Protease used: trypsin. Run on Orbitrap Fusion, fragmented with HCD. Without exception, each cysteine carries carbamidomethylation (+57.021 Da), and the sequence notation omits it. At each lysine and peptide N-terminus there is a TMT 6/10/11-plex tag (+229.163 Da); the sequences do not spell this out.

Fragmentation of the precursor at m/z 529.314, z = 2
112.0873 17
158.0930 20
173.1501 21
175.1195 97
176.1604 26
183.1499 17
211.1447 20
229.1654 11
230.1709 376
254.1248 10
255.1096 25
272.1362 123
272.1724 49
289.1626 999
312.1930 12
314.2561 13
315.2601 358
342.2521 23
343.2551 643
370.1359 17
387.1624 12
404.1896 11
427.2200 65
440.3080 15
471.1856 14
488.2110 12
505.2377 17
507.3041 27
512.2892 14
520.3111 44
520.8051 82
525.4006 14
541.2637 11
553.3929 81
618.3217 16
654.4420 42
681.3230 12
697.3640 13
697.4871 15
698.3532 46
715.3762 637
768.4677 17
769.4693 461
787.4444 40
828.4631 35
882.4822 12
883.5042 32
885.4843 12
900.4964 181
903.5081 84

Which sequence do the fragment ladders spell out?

Precursor m/z 529.314 at 2+ works out to 1056.613 Da neutral mass.

y ions read from the C-terminal end; the starting point is water plus a proton (19.018):
y1 175.1195: +156.1017 = R
y2 289.1626: +114.0431 = N
y3 404.1896: +115.0270 = D
y4 505.2377: +101.0481 = T
y5 618.3217: +113.0840 = L/I
y6 715.3762: +97.0545 = P
Remainder from the last y ion to MH+: 342.24 = L/I with the terminal +229.16

b ions in order from the N-terminus, measured from a proton (1.007):
b1 343.2551: +342.2478 = L/I with the terminal +229.16
b2 440.3080: +97.0529 = P
b3 553.3929: +113.0849 = L/I
b4 654.4420: +101.0491 = T
b5 769.4693: +115.0273 = D
b6 883.5042: +114.0349 = N
Step from the final b ion to the whole peptide (MH+ - H2O): 156.11 = R

Peptide matched to the spectrum: IPLTDNR, computed mass 1056.613 Da. The ladders do not distinguish L from I.

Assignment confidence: firm, 99%
Fragment annotation:
- immonium R-17, 112.09
- y(1)-17, 158.09
- y(1), 175.12
- int. PL-28, 183.15
- int. PL, 211.14
- tag ion, 230.17
- y(2)-17, 272.14
- y(2), 289.16
- int. PLT, 312.19
- a(1), 315.26
- b(1), 343.26
- y(3)-17, 387.16
- y(3), 404.19
- int. PLTD, 427.22
- b(2), 440.31
- y(4)-17, 488.21
- y(4), 505.24
- precursor-18^2, 520.31
- precursor-17^2, 520.81
- a(3), 525.40
- int. PLTDN, 541.26
- b(3), 553.39
- y(5), 618.32
- b(4), 654.44
- y(6)-18, 697.36
- y(6)-17, 698.35
- y(6), 715.38
- b(5), 769.47
- b(6), 883.50